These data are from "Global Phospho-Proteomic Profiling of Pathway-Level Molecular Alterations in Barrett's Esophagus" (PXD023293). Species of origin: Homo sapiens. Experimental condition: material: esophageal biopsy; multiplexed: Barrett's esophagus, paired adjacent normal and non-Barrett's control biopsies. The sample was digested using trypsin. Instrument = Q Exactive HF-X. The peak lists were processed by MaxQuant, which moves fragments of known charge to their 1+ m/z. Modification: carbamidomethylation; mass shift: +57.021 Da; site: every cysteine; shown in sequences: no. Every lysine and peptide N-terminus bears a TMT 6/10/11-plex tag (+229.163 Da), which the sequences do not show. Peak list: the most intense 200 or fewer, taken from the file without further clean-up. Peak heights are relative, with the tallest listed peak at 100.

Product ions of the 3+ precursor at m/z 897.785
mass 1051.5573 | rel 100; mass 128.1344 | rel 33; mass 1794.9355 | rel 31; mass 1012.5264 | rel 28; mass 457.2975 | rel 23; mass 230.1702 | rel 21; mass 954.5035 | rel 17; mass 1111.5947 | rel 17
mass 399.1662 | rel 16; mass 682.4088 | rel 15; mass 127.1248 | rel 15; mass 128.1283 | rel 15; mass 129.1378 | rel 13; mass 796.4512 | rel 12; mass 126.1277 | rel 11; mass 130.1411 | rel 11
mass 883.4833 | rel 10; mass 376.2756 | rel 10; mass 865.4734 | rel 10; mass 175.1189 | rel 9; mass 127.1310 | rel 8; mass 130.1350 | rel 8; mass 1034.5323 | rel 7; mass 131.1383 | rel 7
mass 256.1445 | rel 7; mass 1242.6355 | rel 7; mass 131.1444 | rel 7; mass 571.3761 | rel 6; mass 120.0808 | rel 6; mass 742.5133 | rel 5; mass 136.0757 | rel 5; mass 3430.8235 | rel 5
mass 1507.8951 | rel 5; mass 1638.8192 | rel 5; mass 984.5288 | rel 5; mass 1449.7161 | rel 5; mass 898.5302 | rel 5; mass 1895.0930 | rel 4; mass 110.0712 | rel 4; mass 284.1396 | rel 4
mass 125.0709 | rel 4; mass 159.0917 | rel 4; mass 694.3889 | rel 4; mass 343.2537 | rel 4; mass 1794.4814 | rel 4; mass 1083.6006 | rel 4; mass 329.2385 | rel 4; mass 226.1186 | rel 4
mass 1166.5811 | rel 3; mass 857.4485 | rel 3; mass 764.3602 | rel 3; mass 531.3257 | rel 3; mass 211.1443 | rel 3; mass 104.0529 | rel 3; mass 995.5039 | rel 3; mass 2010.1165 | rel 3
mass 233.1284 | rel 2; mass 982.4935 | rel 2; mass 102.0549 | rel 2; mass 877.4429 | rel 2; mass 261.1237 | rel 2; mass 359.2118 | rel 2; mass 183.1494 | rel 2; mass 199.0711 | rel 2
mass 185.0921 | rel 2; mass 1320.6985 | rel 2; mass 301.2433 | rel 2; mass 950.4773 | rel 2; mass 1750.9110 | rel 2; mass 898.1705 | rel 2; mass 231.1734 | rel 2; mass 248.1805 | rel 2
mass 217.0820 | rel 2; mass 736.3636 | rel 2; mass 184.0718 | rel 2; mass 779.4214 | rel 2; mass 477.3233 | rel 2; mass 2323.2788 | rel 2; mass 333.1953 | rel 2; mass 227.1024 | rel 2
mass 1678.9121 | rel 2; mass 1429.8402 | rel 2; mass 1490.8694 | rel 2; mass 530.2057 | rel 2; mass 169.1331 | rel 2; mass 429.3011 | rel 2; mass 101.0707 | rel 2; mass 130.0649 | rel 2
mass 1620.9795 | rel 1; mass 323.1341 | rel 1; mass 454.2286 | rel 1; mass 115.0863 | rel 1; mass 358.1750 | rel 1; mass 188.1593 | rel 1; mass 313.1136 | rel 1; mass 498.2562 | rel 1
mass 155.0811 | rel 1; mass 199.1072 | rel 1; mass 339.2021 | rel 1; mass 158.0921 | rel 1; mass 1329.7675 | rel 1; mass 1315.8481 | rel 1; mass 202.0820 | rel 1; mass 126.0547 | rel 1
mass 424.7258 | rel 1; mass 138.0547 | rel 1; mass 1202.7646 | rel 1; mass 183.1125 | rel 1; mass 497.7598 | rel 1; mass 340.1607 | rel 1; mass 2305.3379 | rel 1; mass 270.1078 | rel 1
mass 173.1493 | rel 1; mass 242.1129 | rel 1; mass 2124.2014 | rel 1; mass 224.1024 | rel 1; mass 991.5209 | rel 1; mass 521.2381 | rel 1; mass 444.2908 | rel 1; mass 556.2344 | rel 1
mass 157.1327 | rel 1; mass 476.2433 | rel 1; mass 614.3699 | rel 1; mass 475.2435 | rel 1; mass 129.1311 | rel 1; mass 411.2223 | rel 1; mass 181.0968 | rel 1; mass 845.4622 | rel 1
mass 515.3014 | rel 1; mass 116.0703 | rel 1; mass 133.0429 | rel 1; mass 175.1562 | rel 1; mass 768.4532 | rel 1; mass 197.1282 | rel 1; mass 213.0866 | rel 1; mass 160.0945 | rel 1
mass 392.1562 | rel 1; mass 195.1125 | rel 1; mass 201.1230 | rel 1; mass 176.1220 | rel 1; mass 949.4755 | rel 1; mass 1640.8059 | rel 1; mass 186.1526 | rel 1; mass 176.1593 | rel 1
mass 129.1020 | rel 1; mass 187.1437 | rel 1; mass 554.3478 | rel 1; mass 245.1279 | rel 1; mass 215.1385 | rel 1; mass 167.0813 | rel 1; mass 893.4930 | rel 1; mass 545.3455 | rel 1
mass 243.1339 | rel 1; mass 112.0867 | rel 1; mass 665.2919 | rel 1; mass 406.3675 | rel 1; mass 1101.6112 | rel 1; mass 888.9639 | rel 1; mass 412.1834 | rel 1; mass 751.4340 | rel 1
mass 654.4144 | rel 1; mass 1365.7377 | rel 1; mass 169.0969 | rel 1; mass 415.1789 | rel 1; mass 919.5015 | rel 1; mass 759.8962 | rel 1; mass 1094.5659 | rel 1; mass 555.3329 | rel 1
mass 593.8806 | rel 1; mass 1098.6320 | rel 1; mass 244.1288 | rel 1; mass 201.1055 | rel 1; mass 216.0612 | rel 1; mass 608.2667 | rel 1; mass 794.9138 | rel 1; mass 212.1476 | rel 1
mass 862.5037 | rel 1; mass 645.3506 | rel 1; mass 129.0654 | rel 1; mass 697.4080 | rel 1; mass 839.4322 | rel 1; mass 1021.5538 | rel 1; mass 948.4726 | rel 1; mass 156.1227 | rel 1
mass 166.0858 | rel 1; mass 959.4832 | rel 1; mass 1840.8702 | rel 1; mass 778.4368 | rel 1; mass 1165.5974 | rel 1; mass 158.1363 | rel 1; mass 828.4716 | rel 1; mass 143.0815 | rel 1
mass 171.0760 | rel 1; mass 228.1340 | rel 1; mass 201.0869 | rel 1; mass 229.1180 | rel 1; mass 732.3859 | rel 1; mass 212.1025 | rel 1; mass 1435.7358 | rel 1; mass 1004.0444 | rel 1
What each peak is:
- 101.0707: imm Q
- 102.0549: imm E
- 104.0529: imm M
- 112.0867: imm R-NH3
- 126.1277: reporter ion
- 127.1248: reporter ion
- 127.1310: reporter ion
- 128.1283: reporter ion
- 128.1344: reporter ion
- 129.1311: reporter ion
- 129.1378: reporter ion
- 130.1350: reporter ion
- 130.1411: reporter ion
- 131.1383: reporter ion
- 131.1444: reporter ion
- 136.0757: imm Y
- 158.0921: y1-NH3+
- 159.0917: imm W
- 160.0945: imm W 13C
- 175.1189: y1+
- 176.1220: y1+ 13C
- 184.0718: internal-NS-H2O
- 185.0921: internal-DP-CO
- 195.1125: internal-PP
- 199.0711: internal-SE-H2O
- 201.1230: internal-EV-CO
- 202.0820: internal-NS
- 212.1025: internal-NP
- 213.0866: internal-DP
- 217.0820: internal-SE
- 226.1186: internal-PQ
- 229.1180: internal-EV
- 230.1702: tag ion
- 231.1734: tag ion 13C
- 233.1284: internal-PY-CO
- 244.1288: internal-SGV
- 256.1445: internal-PW-CO
- 261.1237: internal-PY
- 284.1396: internal-PW
- 340.1607: internal-NPQ
- 343.2537: b1+
- 358.1750: internal-PPY
- 399.1662: internal-PWD
- 415.1789: internal-MPW
- 429.3011: a2+
- 444.2908: y4+
- 457.2975: b2+
- 521.2381: internal-PPYY
- 530.2057: internal-MPWD
- 531.3257: y5+
- 554.3478: b3+
- 556.2344: internal-PQNSE
- 654.4144: a4+
- 665.2919: internal-PPYYSG
- 682.4088: b4+
- 694.3889: y6+
- 768.4532: a5+
- 778.4368: b5-H2O+
- 779.4214: b5-NH3+
- 796.4512: b5+
- 857.4485: y7+
- 865.4734: b6-H2O+
- 883.4833: b6+
- 954.5035: y8+
- 984.5288: a7+
- 995.5039: b7-NH3+
- 1012.5264: b7+
- 1034.5323: y9-NH3+
- 1051.5573: y9+
- 1083.6006: a8+
- 1094.5659: b8-NH3+
- 1111.5947: b8+
- 1166.5811: y10+
- 1242.6355: b9+
- 1449.7161: y12+
- 1640.8059: b12+
Likeliest peptide: LNPQNSEVMPWDPPYYSGVIR
Conf.: 99%
Lower-ranked matches: none close
Mods: only the fixed ones; Elemental formula: C120[13C]4H184N29[15N]O35S; Theoretical neutral mass: 2690.3366 Da; Matched intensity: 70%; Stretches of unproven order: P10-W11, G18-I20